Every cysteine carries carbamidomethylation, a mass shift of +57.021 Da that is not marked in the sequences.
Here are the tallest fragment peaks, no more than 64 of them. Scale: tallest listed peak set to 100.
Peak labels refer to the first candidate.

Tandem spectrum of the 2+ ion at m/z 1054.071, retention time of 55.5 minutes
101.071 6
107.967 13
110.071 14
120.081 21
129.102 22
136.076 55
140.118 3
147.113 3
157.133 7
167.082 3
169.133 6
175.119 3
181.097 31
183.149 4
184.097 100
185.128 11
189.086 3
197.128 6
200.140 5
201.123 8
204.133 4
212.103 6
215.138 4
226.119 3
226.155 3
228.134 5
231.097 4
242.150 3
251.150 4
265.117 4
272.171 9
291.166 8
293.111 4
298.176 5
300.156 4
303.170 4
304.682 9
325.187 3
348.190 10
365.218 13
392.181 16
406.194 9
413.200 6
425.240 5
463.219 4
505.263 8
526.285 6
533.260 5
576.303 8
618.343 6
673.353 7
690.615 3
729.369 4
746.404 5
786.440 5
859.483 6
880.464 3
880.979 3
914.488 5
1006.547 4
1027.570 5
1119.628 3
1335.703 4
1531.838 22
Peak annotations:
  101.071 imm(Q)
  120.081 imm(F)
  129.102 y1-H2O
  136.076 imm(Y)
  147.113 y1
  157.133 a2
  185.128 b2
  204.133 y2
  291.166 y3
  298.176 internal-PVT
  348.190 b3
  406.194 y4
  413.200 internal-PVTD
  425.240 internal-K[Succinyl]PV
  505.263 y5
  526.285 internal-K[Succinyl]PVT
  576.303 b4
  618.343 y6
  673.353 b5
  729.369 y7-NH3
  746.404 y7
  859.483 y8
  880.464 y15²⁺
  1006.547 y9
  1119.628 y10
  1335.703 y12
  1531.838 y14
Best match: ALYK[Succinyl]PVTDLFLQLVDSGK
ID confidence: 90%
Modified residues: succinylation on K4; Chemical formula: C98H155N21O30; Calculated mass: 2106.1249 Da; Explained intensity: 44%; Bond coverage: 15 of 17; Protein: Leucine-rich PPR motif-containing protein, mitochondrial (Lrpprc, Q6PB66); Location: 1247-1264; Protein's organism: Mus musculus; Specificity: one end was not made by the enzyme; Residues the ladder does not order: A1-L2, T7-D8

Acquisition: Source species: Mus musculus. The digestion used trypsin. Which instrument and fragmentation? Q Exactive HF and HCD.